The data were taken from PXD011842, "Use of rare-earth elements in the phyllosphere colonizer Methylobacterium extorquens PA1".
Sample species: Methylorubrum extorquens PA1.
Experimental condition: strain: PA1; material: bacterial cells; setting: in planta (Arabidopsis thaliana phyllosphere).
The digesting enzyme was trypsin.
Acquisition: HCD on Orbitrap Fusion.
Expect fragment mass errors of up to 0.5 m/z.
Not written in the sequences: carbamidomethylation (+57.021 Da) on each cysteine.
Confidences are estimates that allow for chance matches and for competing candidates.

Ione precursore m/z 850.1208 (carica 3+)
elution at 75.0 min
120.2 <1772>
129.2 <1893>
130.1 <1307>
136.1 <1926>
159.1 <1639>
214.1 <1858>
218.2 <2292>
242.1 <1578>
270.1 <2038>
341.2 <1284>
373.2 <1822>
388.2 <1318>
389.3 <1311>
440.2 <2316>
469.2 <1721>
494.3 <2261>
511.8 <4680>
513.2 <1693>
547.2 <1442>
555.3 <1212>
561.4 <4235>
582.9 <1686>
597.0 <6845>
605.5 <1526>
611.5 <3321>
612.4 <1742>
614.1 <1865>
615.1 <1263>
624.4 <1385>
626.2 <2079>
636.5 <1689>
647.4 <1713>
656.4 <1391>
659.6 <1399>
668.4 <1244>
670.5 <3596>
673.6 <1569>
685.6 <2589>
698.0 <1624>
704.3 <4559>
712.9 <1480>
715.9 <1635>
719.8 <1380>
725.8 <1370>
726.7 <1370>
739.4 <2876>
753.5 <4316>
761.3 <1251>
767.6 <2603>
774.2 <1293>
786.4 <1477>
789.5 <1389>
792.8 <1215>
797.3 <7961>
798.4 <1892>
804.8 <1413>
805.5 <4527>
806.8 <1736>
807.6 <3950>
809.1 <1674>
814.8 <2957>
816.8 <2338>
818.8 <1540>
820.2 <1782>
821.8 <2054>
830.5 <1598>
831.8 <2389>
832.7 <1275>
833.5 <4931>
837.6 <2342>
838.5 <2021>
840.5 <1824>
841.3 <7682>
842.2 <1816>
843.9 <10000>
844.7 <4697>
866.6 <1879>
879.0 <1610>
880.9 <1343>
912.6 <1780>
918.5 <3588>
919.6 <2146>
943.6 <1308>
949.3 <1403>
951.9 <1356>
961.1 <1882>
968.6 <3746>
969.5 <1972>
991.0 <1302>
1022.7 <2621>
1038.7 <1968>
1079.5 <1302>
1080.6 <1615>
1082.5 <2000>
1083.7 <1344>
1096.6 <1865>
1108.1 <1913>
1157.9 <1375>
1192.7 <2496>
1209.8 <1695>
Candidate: RPSVAIEPGDVAFLQYTGGTTGIAK, 0.99
PTMs: none; Elemental formula: C114H182N30O36; Matched intensity: 29%; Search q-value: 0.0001; Precursor neutral mass: 2547.341 Da
Peaks accounted for: 597.0 -> b12²⁺, 833.5 -> b8-NH3, 511.8 -> b10²⁺, 704.3 -> y8, 805.5 -> y9, 753.5 -> b7, 561.4 -> b11²⁺, 968.6 -> y10, 670.5 -> b13²⁺, 1022.7 -> b10, 1192.7 -> b12, 218.2 -> y2, 969.5 -> y10 M+1, 136.1 -> imm. Y, 129.2 -> a1 or y1-H2O, 1096.6 -> y11, 120.2 -> imm. F, 647.4 -> y7, 1209.8 -> y12, 605.5 -> y12²⁺, 624.4 -> b6, 388.2 -> y4, 341.2 -> b3